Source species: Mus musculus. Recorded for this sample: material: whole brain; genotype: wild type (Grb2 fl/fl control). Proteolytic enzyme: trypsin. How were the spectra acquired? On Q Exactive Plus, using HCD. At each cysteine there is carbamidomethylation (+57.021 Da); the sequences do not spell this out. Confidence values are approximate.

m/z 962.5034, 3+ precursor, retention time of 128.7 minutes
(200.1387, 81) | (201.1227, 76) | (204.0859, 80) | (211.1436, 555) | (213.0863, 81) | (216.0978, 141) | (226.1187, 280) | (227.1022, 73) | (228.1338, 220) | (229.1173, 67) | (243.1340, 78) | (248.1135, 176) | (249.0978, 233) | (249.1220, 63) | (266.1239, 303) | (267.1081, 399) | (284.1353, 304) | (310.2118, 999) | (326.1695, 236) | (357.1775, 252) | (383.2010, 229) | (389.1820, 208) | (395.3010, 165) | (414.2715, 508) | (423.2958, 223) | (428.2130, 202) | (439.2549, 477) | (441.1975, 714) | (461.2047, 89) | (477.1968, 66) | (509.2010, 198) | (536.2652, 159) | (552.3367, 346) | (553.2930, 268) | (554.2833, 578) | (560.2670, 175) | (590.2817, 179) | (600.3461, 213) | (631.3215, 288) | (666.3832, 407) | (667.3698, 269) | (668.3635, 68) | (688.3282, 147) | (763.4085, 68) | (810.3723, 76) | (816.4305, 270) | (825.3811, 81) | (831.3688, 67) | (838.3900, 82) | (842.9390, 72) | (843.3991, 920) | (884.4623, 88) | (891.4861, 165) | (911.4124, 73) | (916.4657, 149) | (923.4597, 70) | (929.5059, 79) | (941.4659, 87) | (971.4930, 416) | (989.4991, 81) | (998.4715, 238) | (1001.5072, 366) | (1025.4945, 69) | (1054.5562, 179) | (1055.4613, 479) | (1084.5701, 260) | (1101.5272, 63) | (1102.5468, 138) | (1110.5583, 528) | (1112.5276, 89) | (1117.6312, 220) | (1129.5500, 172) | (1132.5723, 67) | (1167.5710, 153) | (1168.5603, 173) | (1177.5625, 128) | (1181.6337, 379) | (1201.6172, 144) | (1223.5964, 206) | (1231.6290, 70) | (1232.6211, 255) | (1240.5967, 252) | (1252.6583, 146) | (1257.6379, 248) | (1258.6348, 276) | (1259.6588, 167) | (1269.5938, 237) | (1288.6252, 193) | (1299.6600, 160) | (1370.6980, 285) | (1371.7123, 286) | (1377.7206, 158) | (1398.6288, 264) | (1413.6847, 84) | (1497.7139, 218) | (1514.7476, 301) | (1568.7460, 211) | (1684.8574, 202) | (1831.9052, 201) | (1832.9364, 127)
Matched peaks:
| m/z | ion |
|---|---|
| 284.1353 | y(2) |
| 383.2010 | y(3) |
| 631.3215 | y(5) |
| 843.3991 | y(7) |
| 971.4930 | y(8) |
| 1084.5701 | y(9) |
| 1299.6600 | y(11) |
| 1413.6847 | y(12) |
| 1514.7476 | y(13) |
| 1684.8574 | y(15) |
| 842.9390 | y(15) 2+ |
| 1831.9052 | y(16) |
| 916.4657 | y(16) 2+ |
| 1110.5583 | y(19) 2+ |
| 1167.5710 | y(20) 2+ |
| 1288.6252 | y(22) 2+ |
| 211.1436 | b(2) |
| 310.2118 | b(3) |
| 423.2958 | b(4) |
| 552.3367 | b(5) |
| 666.3832 | b(6) |
| 891.4861 | b(8) |
| 1054.5562 | b(9) |
| 1201.6172 | b(10) |
| 1258.6348 | b(11) |
| 1371.7123 | b(12) |
| 266.1239 | y(2)-H2O |
| 267.1081 | y(2)-NH3 |
| 825.3811 | y(7)-H2O |
| 1497.7139 | y(13)-NH3 |
| 989.4991 | y(17)-NH3 2+ |
| 1223.5964 | y(21)-NH3 2+ |
| 395.3010 | a(4) |
| 200.1387 | int. VQ-CO |
| 213.0863 | int. PD |
| 216.0978 | int. TN |
| 226.1187 | int. PQ |
| 228.1338 | int. VQ |
| 243.1340 | int. IE |
| 249.1220 | int. TF |
| 357.1775 | int. IEN |
| 389.1820 | int. PQY |
| 439.2549 | int. PVIE |
| 553.2930 | int. PVIEN |
| 560.2670 | int. PDTFV |
| 688.3282 | int. PDTFVQ |
Likeliest peptide: IPVIENPQYFGITNSQLKPDTFVQH
Est. probability: 99%
Not ruled out: nothing close
Calculated monoisotopic mass: 2884.4759 Da | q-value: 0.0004 | Protein's organism: Mus musculus | Measured neutral mass: 2884.488 Da